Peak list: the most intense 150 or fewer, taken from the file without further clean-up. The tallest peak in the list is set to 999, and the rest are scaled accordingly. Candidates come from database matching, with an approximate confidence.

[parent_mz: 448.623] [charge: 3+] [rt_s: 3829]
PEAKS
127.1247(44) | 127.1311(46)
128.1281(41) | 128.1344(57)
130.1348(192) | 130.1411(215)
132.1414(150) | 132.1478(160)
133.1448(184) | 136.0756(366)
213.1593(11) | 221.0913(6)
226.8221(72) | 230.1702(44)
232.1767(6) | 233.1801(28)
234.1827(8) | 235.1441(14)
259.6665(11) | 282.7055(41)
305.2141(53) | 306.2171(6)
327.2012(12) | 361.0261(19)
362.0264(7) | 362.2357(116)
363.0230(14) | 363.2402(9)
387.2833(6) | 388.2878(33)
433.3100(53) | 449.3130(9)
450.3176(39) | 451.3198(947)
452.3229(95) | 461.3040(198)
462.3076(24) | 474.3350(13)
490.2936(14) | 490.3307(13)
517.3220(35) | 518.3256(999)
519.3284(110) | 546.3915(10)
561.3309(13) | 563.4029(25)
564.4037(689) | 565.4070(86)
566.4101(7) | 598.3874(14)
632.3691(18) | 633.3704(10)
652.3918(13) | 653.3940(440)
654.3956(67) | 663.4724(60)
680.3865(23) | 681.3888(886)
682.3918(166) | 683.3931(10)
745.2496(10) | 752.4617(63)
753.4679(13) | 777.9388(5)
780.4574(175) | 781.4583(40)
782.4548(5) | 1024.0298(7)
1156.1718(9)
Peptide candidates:
- (tmtpro)-GVGYVLK(tmtpro), 99%
PTMs: a TMTpro tag on the N-terminus and a TMTpro tag on K7 | Formula: C51[13C]14H108N10[15N]4O15 | Source protein: Two component response regulator (ragA, Q6MHZ0) | Measured neutral mass: 1342.847 Da | Residues whose order the peaks leave open: none
Annotated peaks:
mz,ion
518.3256,b3
451.3198,y1
681.3888,b4
564.4037,y2
653.3940,a4
136.0756,immonium Y
130.1411,reporter ion
461.3040,b2
130.1348,reporter ion
133.1448,reporter ion
780.4574,b5
682.3918,b4 iso1
132.1478,reporter ion
132.1414,reporter ion
362.2357,b1
519.3284,b3 iso1
452.3229,y1 iso1
565.4070,y2 iso1
654.3956,a4 iso1
752.4617,a5
663.4724,y3
128.1344,reporter ion
305.2141,cleaved tag
433.3100,a2
127.1311,reporter ion
127.1247,reporter ion
128.1281,reporter ion
282.7055,y2++
781.4583,b5 iso1
462.3076,b2 iso1
490.3307,a3
753.4679,a5 iso1
213.1593,int VL
683.3931,b4 iso2
546.3915,y2-H2O
363.2402,b1 iso1
566.4101,y2 iso2
306.2171,cleaved tag iso1
221.0913,int GY
782.4548,b5 iso2

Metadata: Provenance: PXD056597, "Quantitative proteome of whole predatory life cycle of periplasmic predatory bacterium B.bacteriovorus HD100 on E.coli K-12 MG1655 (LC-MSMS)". Taxon: Bdellovibrio bacteriovorus HD100. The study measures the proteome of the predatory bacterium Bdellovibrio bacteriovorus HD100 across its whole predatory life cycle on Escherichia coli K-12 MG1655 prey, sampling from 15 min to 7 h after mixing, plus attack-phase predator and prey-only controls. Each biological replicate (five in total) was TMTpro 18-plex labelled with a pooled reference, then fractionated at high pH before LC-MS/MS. Sample details: strain: HD100 and K-12 MG1655; material: cell pellet; genotype: wild type; medium: Ca/HEPES buffer. Enzymatic digestion was performed using trypsin. The mass spectrometer was Orbitrap Fusion Lumos.